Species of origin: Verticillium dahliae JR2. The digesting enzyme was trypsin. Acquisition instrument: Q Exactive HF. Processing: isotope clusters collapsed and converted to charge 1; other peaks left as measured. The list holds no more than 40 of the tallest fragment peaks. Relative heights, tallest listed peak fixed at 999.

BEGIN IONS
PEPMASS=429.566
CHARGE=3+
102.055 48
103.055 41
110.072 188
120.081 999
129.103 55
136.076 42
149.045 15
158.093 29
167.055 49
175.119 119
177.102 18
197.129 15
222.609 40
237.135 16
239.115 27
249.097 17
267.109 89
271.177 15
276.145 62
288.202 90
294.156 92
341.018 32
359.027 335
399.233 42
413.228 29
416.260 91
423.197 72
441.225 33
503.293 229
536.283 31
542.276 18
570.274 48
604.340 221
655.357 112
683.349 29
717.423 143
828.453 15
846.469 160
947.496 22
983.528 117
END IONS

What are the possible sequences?
FGVHELTSQLR
Reliability: 99%
Other possibilities: none

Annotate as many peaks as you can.
y1 +R = 175.119; y2 +L = 288.202; y3 +Q = 416.260; y4 +S = 503.293; y5 +T = 604.340; y6 +L = 717.423; y7 +E = 846.469; y8 +H = 983.528; b4 = 441.225; b5 +E = 570.274; b6 +L = 683.349; y1-NH3 = 158.093; y2-NH3 = 271.177; y3-NH3 = 399.233; y5-NH3(2+) = 294.156; y7-H2O = 828.453; a2 = 177.102; a4 = 413.228; a6 = 655.357; int. VH = 237.135; int. HE-CO = 239.115; int. HE-H2O = 249.097; int. HE = 267.109; int. GVHE = 423.197; E immonium = 102.055; H immonium = 110.072; F immonium = 120.081

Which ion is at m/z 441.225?
Assignment for m/z 441.225: b4, i.e. the first 4 residues (FGVH), charge 1+.

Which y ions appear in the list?
y1, y2, y3, y4, y5, y6, y7 and y8.

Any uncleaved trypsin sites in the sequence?
None.

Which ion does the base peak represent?
Identity of m/z 120.081: F immonium - the immonium ion of phenylalanine.